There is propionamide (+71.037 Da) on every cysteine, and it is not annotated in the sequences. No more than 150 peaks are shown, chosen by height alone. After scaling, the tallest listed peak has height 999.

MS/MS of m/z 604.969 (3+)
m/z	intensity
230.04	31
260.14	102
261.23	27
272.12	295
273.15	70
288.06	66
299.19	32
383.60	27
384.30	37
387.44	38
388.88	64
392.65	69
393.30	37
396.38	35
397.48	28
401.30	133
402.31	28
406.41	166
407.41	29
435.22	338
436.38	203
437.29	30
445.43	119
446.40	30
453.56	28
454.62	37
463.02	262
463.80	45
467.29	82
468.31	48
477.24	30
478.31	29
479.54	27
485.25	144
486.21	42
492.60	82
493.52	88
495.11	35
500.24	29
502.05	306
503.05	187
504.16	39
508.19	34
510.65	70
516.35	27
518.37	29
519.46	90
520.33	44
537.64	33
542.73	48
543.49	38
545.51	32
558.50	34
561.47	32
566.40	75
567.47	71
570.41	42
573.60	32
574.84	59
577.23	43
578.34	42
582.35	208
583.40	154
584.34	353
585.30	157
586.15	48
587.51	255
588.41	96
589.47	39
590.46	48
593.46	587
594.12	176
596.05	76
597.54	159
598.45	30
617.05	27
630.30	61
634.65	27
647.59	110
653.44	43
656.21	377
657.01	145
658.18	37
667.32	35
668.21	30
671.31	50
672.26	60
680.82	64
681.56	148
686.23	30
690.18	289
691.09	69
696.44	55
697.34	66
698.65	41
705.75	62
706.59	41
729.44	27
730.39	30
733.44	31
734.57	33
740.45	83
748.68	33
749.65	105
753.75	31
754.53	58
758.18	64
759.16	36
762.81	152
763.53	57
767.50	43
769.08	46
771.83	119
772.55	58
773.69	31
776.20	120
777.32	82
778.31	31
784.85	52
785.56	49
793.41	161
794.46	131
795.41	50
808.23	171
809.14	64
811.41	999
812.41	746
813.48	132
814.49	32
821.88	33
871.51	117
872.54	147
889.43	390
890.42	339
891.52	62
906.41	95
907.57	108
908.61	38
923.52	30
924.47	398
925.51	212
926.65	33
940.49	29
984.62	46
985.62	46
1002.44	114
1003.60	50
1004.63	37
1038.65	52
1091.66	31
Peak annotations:
272.12	y2
406.41	y6 2+
435.22	y3
445.43	b9 2+
485.25	b6-H2O
486.21	b6-H2O M+1
502.05	b10 2+
519.46	y8 2+
582.35	y4
584.34	b7-H2O
585.30	b7-H2O M+1
656.21	y10 2+
697.34	y5
771.83	b14 2+
811.41	y6
889.43	b9
906.41	y7-H2O
924.47	y7
925.51	y7 M+1
1002.44	b10
1003.60	b10 M+1
Peptide call: SGTASVVCLLNN[+0.9840]FYPR
Match confidence: 55%
Next best: SGTASVVCLLN[+0.9840]NFYPR, probability 40%
Precursor neutral mass: 1811.885 Da

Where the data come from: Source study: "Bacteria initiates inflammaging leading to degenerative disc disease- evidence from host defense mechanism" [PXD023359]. The sample under study is from Homo sapiens. Experimental condition: clinical group: degenerated disc. The enzyme used for digestion was trypsin. Spectra were acquired by CID fragmentation; the instrument was LTQ Orbitrap Velos. Low-resolution MS/MS; allow 0.5 m/z on fragment masses.